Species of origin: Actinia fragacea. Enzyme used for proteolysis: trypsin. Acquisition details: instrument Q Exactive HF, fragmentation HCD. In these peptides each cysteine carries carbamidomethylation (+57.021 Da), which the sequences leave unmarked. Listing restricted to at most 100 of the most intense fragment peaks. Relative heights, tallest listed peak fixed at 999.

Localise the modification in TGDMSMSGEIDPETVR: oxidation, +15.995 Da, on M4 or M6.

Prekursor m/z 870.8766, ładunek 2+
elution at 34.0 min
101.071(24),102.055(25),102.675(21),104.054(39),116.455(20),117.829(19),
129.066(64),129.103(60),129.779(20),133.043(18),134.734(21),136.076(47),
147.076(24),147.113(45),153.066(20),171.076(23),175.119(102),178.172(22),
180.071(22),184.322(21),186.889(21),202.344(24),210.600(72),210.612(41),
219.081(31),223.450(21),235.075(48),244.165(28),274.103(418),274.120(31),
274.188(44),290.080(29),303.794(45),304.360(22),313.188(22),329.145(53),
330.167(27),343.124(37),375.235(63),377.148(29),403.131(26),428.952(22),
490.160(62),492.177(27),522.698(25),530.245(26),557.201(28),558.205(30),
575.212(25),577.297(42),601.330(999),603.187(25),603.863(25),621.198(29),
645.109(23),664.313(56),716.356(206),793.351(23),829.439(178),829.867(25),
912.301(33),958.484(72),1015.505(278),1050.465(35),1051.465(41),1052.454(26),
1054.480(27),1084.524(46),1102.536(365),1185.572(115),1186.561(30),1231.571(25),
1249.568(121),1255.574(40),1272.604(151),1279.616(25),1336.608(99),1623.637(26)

M6 fits b5 at 492.177, y11 at 1249.568 and y12 at 1336.608; the alternative, M4, fails to. The location is M6: TGDMSM[Oxidation]SGEIDPETVR.

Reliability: confident
Labelled peaks: 175.12 y1 | 274.19 y2 | 375.24 y3 | 601.33 y5 | 716.36 y6 | 829.44 y7 | 958.48 y8 | 1015.51 y9 | 1102.54 y10 | 1249.57 y11 | 1336.61 y12 | 274.10 b3 | 492.18 b5 | 912.30 b9 | 1084.52 y10-H2O | 1185.57 y11-CH4SO | 1231.57 y11-H2O | 1272.60 y12-CH4SO | 575.21 b6-CH4SO | 621.20 b6-H2O | 219.08 int. MS | 235.08 int. SM[Oxidation] | 330.17 int. ETV | 102.06 E immonium | 104.05 M immonium